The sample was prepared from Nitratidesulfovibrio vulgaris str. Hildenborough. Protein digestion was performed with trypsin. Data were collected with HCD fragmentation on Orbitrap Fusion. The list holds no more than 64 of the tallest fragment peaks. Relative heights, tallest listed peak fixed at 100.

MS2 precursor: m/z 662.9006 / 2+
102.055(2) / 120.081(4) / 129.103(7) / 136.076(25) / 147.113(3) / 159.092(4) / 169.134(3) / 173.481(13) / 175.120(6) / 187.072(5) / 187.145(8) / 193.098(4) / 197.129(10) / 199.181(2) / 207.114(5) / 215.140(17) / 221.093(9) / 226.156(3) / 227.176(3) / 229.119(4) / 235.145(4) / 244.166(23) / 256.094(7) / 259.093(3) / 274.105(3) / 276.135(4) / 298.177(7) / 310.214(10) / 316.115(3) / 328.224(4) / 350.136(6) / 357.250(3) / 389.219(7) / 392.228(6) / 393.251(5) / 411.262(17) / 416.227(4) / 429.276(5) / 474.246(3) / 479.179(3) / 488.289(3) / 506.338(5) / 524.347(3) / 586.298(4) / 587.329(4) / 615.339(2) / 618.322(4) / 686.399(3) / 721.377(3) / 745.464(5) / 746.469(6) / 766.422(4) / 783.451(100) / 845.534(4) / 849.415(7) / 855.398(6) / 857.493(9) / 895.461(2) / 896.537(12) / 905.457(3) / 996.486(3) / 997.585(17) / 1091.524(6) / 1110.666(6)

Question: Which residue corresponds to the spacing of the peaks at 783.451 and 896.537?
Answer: Gap 113.086: leucine or isoleucine (L/I), residue mass 113.084.

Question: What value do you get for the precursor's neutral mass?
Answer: The neutral mass is 1323.787 Da, from (m/z − 1.00728) × 2.

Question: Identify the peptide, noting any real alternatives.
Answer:
1. LTLTLPVLNNAR, very high, 99%

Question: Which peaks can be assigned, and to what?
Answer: 175.12 (y1+), 474.25 (y4+), 587.33 (y5+), 686.40 (y6+), 783.45 (y7+), 392.23 (y7++), 896.54 (y8+), 997.59 (y9+), 1110.67 (y10+), 215.14 (b2+), 328.22 (b3+), 429.28 (b4+), 766.42 (y7-NH3+), 197.13 (b2-H2O+), 310.21 (b3-H2O+), 411.26 (b4-H2O+), 524.35 (b5-H2O+), 187.15 (a2+)
Probable second peptide in the scan: YGEEVGAFIIPK (2+, m/z 661.85): 147.11 (y1+), 221.09 (b2+), 244.17 (y2+), 350.14 (b3+), 357.25 (y3+), 479.18 (b4+), 745.46 (y7+)